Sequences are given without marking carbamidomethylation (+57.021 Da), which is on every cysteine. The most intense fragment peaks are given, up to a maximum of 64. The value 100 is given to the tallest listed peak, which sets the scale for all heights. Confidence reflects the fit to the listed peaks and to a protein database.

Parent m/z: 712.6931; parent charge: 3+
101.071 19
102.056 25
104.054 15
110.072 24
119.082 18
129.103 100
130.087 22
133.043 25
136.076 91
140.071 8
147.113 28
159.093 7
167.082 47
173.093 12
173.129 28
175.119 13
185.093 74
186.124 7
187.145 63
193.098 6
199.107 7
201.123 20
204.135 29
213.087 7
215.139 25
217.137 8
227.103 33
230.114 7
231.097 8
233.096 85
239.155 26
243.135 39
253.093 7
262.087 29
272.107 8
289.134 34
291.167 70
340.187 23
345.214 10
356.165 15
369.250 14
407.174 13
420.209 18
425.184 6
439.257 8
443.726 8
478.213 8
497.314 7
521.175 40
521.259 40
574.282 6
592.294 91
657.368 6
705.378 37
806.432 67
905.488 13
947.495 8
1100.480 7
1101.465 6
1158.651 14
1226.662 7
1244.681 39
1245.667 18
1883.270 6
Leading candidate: EMLETCKPEIVTIATESGK
Confidence: high
Alternatives: n/a
Modified residues: only the fixed ones
Theoretical neutral mass: 2135.0490 Da
Precursor mass error: +4.0 ppm
Bonds covered: 10 of 18
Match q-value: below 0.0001
Neutral mass: 2135.057 Da
Residues the ladder does not order: E1-K7, P8-I10
Annotated peaks: y1 +K (147.113) | y2 +G (204.135) | y3 +S (291.167) | y4 +E (420.209) | y5 +T (521.259) | y6 +A (592.294) | y7 +I (705.378) | y8 +T (806.432) | y9 +V (905.488) | y12 +PEI (1244.681) | y1-H2O (129.103) | y1-NH3 (130.087) | y2-H2O (186.124) | y6-H2O (574.282) | y12-H2O (1226.662) | b3-H2O (356.165) | b9-H2O (1100.480) | b9-NH3 (1101.465) | a1 (102.056) | a2 (233.096) | internal-PEI (340.187) | internal-PEIV (439.257) | imm(M) (104.054) | imm(C(cam)) (133.043)

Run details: Sample conditions: material: cell pellet. Proteins were cut into peptides with trypsin. The mass spectrometer was Q Exactive.